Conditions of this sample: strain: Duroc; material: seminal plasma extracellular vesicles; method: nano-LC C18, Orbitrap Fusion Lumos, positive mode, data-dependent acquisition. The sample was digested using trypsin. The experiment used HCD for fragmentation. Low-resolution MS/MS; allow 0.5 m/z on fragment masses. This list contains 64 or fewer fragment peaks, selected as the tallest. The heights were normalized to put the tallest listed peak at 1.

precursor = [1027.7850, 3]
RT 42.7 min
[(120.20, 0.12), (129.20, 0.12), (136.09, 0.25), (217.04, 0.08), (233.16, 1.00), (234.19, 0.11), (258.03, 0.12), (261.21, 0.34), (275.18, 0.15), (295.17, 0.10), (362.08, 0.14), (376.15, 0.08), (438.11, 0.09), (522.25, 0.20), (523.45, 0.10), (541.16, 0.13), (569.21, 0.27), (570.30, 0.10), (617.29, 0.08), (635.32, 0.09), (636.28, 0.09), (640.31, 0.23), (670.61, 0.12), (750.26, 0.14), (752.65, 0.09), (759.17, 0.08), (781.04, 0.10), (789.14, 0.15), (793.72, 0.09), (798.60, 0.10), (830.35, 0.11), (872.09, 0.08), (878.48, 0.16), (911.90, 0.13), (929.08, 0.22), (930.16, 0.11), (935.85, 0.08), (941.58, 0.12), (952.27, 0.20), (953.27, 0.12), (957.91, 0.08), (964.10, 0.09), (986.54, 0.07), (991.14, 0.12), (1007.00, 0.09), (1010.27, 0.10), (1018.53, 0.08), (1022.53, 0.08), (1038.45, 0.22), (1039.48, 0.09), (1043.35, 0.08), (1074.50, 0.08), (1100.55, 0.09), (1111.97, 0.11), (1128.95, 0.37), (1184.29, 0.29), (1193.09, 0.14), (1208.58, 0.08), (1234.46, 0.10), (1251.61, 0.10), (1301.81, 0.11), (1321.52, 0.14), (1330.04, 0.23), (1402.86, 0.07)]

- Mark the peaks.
  275.18 → y2 +QK
362.08 → y3 +S
522.25 → y4 +C(cam)
635.32 → y5 +I
750.26 → y6 +D
878.48 → y7 +K
1038.45 → y8 +C(cam)
1251.61 → y10 +NV
798.60 → y13^2 +QSE
872.09 → y14^2 +F
929.08 → y15^2 +N
1043.35 → y17^2 +NN
1128.95 → y19^2 +GN
1330.04 → y23^2
261.21 → b2 +FI
1022.53 → b18^2
617.29 → y5-18
1402.86 → y24-17^2
1208.58 → b11-17
1321.52 → b12-18
964.10 → b17-18^2
233.16 → a2
136.09 → imm. Y
1039.48 → y8 13C

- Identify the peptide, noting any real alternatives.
  FIYGGC(cam)QGNNNNFQSENVC(cam)KDIC(cam)SQK
Probability: 99%
Not ruled out: none

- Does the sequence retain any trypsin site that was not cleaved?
  The peptide has 1, after K20.

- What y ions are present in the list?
  y2, y3, y4, y5, y6, y7, y8, y10, y13, y14, y15, y17, y19 and y23.

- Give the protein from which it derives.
  Pancreatic trypsin inhibitor (PTI, A0A8D0PCG2), residues 162 to 187 (not unique: other genes encoding it, 6).

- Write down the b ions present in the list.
  b2 and b18.